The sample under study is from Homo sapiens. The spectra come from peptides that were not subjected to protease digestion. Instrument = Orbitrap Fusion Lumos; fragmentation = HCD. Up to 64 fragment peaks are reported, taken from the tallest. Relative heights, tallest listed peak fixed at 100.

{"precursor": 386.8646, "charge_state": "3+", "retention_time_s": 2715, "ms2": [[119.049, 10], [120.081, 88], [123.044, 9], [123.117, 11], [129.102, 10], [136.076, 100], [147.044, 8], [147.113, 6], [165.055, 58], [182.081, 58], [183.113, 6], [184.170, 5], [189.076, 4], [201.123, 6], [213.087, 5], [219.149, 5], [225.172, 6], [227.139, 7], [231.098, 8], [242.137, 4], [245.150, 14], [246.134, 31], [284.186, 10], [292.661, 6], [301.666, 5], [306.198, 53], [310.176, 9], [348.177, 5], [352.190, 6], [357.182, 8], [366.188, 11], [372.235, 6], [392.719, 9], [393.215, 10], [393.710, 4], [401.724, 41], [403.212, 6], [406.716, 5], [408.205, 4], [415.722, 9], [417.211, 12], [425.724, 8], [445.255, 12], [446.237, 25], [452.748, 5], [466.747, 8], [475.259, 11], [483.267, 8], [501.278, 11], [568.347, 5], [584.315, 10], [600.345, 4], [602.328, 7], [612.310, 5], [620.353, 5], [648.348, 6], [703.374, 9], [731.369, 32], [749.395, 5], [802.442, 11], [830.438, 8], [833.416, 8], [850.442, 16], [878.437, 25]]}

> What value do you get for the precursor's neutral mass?
The expression (m/z − 1.00728) × 3 evaluates to 1157.572 Da.

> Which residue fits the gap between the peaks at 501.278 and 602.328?
The residue matching the gap of 101.050 is threonine (T), residue mass 101.048.

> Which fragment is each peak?
y1: 182.08
b3: 372.24
b4: 501.28
b5: 602.33
b5^2: 301.67
b6: 731.37
b6^2: 366.19
b7: 830.44
b7^2: 415.72
b4-H2O: 483.27
b4-H2O^2: 242.14
b5-H2O: 584.32
b5-H2O^2: 292.66
b6-H2O^2: 357.18
b7-H2O^2: 406.72
a6: 703.37
a7: 802.44
int(ET-H2O): 213.09
int(ET): 231.10
imm(F): 120.08
imm(Y): 136.08

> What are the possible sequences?
RSKETEVFY (0.99)

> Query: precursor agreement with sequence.
The theoretical value, m/z 386.8645, yields a relative error of +0.2 ppm.